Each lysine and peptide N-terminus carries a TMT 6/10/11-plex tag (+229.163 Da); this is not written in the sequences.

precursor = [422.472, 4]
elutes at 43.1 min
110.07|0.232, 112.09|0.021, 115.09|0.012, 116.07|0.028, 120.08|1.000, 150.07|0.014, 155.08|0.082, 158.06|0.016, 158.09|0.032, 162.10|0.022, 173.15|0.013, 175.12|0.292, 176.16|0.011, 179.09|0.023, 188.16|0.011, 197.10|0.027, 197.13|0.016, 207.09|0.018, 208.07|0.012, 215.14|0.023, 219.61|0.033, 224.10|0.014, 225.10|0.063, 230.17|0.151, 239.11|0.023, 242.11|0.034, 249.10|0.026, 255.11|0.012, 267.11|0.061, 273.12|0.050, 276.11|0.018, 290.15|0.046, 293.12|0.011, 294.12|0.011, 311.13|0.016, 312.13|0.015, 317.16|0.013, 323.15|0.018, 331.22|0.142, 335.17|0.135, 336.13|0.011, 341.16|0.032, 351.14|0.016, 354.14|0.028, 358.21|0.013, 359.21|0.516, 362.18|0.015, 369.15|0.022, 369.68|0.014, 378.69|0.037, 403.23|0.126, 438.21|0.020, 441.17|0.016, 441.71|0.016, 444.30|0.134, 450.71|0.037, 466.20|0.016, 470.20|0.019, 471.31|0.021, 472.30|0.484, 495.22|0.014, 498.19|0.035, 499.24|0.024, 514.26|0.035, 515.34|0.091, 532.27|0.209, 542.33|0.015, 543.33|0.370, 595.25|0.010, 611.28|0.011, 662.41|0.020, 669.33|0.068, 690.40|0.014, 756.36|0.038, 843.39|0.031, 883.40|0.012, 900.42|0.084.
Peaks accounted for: y1 175.12, y2 290.15, y3 403.23, y4 532.27, y5 669.33, y5(2+) 335.17, y6 756.36, y6(2+) 378.69, y7 843.39, y8 900.42, y8(2+) 450.71, y9(2+) 499.24, b1 359.21, b2 472.30, b3 543.33, b4 690.40, y1-17 158.09, y2-17 273.12, y4-18 514.26, y6-18(2+) 369.68, y8-18(2+) 441.71, a1 331.22, a2 444.30, a3 515.34, a4 662.41, int(PG) 155.08, int(SH-28) 197.10, int(SH-18) 207.09, int(PGS-18) 224.10, int(SH) 225.10, int(HE-28) 239.11, int(PGS) 242.11, int(HE-18) 249.10, int(HE) 267.11, int(SSH-18) 294.12, int(SSH) 312.13, int(SHE-18) 336.13, int(SHE) 354.14, int(GSSH) 369.15, int(SSHE) 441.17, int(PGSSH) 466.20, int(HEID) 495.22, int(PGSSHE) 595.25, Imm-H 110.07, Imm-R-17 112.09, Imm-F 120.08, whole tag 230.17
Candidates:
1) ELAFPGSSHEIDR: 0.99
Molecular formula: C71[13C]4H116N19[15N]O24; Calculated monoisotopic mass: 1685.8576 Da; Share of listed intensity explained: 90%; Backbone bonds with an ion: 12 of 12; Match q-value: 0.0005; Order not shown by the fragments: none

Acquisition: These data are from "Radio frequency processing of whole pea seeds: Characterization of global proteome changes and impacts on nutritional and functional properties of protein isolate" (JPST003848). The biological material was derived from Lathyrus oleraceus subsp. oleraceus. Conditions of this sample: material: seed protein isolate. The protease used was trypsin. How were the spectra acquired? On Q Exactive, using HCD.